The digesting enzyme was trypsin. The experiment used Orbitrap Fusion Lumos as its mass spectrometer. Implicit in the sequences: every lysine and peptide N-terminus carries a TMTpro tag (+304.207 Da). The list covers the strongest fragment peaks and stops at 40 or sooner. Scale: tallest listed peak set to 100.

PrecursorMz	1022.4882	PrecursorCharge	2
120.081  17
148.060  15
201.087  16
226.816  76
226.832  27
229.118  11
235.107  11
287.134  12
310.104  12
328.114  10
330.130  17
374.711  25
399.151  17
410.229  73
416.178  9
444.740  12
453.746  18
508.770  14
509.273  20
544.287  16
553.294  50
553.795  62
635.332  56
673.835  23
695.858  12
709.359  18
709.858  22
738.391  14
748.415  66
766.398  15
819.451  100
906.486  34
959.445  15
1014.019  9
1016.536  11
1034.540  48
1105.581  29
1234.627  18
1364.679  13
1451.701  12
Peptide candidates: {"SQDLASQAEESFVEAE": 0.99}
Theoretical neutral mass: 2042.9605 Da
Matched intensity: 45%
Backbone bonds with an ion: 8 of 15
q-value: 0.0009
Order not fixed by the main ion series: S1-D3, E10-A15
Peak annotations:
  120.081 imm. F
  148.060 y1
  201.087 y2-18
  229.118 DL internal
  235.107 SF internal
  287.134 ASQ internal
  330.130 y3-18
  416.178 SQAE internal
  635.332 b3
  748.415 b4
  819.451 b5
  906.486 b6
  1016.536 b7-18
  1034.540 b7
  1105.581 b8
  1234.627 b9